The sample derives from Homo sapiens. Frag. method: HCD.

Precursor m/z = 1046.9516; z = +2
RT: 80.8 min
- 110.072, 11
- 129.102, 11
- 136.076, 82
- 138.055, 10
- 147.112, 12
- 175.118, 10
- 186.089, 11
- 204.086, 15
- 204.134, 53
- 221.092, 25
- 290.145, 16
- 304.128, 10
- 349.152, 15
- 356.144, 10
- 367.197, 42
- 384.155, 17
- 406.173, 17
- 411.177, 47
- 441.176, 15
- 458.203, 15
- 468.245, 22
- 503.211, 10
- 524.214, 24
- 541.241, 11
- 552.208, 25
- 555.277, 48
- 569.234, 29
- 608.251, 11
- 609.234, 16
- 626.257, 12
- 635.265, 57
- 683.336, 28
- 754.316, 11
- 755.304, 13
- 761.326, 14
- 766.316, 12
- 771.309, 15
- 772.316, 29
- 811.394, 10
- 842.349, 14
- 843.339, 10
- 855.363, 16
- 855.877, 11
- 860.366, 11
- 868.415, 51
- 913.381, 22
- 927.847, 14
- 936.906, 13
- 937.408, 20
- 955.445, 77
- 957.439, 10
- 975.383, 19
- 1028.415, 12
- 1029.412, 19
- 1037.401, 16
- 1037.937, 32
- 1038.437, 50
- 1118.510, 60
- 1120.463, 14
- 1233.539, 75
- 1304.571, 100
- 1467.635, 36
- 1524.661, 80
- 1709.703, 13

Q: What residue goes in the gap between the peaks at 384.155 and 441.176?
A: They sit 57.021 apart, and that matches glycine (G) (residue mass 57.021).

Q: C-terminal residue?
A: K, that is, lysine.

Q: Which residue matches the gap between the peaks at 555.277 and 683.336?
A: The spacing of 128.059 matches glutamine (Q), whose residue mass is 128.059.

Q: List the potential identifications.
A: YGYGQGYADYSGQQSTYGK (prob. 99%)

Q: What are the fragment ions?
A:
y1: 147.11
y2: 204.13
y3: 367.20
y4: 468.25
y5: 555.28
y6: 683.34
y7: 811.39
y8: 868.42
y9: 955.45
y10: 1118.51
y11: 1233.54
y12: 1304.57
y13: 1467.64
y14: 1524.66
y17(2+): 936.91
b2: 221.09
b3: 384.16
b4: 441.18
b5: 569.23
b6: 626.26
b9: 975.38
y1-H2O: 129.10
y14-NH3(2+): 754.32
b5-NH3: 552.21
b6-H2O: 608.25
b6-NH3: 609.23
b7-H2O: 771.31
b8-H2O: 842.35
a5: 541.24
prec-H2O(2+): 1037.94
prec-NH3(2+): 1038.44
internal-GQ: 186.09
internal-YGQ: 349.15
internal-GYGQ: 406.17
Imm-Y: 136.08
y17(2+)+i: 937.41